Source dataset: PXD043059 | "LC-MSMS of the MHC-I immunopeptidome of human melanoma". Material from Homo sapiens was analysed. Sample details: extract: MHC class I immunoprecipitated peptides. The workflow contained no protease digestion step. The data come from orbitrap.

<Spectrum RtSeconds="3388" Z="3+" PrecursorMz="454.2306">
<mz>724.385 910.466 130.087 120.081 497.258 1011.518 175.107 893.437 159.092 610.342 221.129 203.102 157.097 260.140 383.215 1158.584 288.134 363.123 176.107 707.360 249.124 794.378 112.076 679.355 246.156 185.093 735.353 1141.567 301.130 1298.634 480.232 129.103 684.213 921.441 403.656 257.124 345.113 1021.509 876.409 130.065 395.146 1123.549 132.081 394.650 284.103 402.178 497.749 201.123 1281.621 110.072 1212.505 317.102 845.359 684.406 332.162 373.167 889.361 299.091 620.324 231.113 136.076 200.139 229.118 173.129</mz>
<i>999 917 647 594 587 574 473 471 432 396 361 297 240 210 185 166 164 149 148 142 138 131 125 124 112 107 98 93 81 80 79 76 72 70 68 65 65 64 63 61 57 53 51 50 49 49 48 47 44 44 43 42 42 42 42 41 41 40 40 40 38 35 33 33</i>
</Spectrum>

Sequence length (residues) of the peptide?
The peptide is 11 residues long.

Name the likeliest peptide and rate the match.
TTFTWNINHAR
Estimated confidence: 99%
Competing matches: none in contention

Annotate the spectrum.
[(110.07, "imm H"), (120.08, "imm F"), (159.09, "imm W"), (175.11, "a2"), (185.09, "b2-H2O"), (203.10, "b2"), (221.13, "int TF-CO"), (231.11, "int TF-H2O"), (246.16, "y2"), (249.12, "int TF"), (260.14, "int TW-CO"), (288.13, "int TW"), (301.13, "int WN"), (332.16, "b3-H2O"), (383.22, "y3"), (402.18, "int TWN"), (480.23, "y4-NH3"), (497.26, "y4"), (497.75, "y8-NH3²⁺"), (610.34, "y5"), (707.36, "y6-NH3"), (724.39, "y6"), (893.44, "y7-NH3"), (910.47, "y7"), (1011.52, "y8"), (1158.58, "y9")]

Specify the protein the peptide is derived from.
PRELI domain-containing protein 1, mitochondrial (PRELID1, Q9Y255), residues 94 to 104.

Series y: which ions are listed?
y2, y3, y4, y5, y6, y7, y8 and y9.

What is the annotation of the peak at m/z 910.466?
That's y7 at m/z 910.466, in other words the last 7 residues (WNINHAR), charge 1+.